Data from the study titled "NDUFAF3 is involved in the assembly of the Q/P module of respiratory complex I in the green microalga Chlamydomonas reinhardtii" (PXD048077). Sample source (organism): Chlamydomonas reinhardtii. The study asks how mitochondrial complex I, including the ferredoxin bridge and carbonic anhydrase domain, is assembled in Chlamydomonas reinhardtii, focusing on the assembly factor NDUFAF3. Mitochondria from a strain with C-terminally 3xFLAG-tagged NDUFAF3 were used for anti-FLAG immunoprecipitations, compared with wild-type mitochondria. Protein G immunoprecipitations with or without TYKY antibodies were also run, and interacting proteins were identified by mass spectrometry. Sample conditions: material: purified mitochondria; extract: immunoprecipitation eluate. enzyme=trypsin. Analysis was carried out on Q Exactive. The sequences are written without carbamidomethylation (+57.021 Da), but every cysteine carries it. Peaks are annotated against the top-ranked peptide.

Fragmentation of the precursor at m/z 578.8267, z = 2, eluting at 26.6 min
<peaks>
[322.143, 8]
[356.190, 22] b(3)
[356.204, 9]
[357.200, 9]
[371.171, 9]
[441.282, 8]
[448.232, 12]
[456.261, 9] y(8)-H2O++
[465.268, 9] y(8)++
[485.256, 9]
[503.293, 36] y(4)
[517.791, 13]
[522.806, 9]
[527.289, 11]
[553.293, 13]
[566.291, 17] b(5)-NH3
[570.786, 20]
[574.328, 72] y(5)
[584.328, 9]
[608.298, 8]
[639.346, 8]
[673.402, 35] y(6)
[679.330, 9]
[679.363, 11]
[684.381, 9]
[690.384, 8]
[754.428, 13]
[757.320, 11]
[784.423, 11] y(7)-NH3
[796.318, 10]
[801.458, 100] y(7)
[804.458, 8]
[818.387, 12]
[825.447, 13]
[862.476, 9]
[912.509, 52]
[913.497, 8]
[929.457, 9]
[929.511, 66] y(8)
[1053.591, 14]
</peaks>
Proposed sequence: NLQQVASQLR
Conf.: 99%
Elemental formula: C48H85N17O16; Calculated mass: 1155.6360 Da; Precursor mass error: +2.4 ppm; Share of listed intensity explained: 52%; Cleavages seen: 5 of 9; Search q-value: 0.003; Protein: Small ribosomal subunit protein uS9c (CHLRE_02g106750v5, A0A2K3E2Q3); Position in protein: 159-168; Taxon: Chlamydomonas reinhardtii; Neutral mass: 1155.639 Da; Order not shown by the fragments: N1-L2, S7-R10